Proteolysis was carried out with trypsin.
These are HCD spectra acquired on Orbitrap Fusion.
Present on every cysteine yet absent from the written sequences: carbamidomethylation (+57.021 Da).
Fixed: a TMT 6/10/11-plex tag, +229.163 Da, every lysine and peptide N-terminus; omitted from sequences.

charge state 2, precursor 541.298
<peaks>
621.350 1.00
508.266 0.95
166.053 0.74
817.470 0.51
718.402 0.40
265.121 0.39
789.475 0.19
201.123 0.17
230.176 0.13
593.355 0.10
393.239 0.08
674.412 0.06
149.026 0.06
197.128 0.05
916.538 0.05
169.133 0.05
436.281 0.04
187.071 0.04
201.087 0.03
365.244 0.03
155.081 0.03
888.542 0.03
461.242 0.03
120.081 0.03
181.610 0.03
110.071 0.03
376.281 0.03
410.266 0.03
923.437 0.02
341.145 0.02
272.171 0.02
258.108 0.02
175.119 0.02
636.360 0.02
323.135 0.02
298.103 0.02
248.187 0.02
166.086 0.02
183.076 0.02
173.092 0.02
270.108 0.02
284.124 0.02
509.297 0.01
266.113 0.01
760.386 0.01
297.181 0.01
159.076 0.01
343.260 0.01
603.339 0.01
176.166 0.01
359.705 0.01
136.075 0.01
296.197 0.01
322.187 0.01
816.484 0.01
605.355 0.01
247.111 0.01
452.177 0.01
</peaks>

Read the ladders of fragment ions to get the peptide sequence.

The precursor ion at m/z 541.298 carries charge 2+, so its neutral mass is 1080.581 Da.

Starting from water plus a proton (19.018), the y series reads from the C-terminus:
y1 166.053: +147.035 = M(+15.99)
y2 265.121: +99.068 = V
y4 461.242: +196.121 = a mass that would fit P + V
Gap from the last y ion to MH+: 620.35 = a stretch of undetermined residues

b ions read from the N-terminal end; the starting point is a proton (1.007):
b1 393.239: +392.232 = Y with the terminal +229.16
b2 508.266: +115.027 = D
b3 621.350: +113.084 = L/I
b4 718.402: +97.052 = P
b5 817.470: +99.068 = V
b6 916.538: +99.068 = V
From the last b ion up to MH+ less water: 147.04 = M(+15.99)

Record: peptide YDIPVVM(+15.99), matched; mass 1080.573 Da, calculated. These steps cannot tell L from I.

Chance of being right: 0.99
Ion assignments:
Imm-Y: 136.075
y1: 166.053
int. PV-CO: 169.133
int. PV: 197.128
y2-CH4SO: 201.123
y2-H2O: 247.111
y2: 265.121
int. PVV: 296.197
a1: 365.244
b1: 393.239
y4: 461.242
b2: 508.266
parent-CH4SO 2+: 509.297
a3: 593.355
b3-H2O: 603.339
b3: 621.350
b4: 718.402
a5: 789.475
b5: 817.470
a6: 888.542
b6: 916.538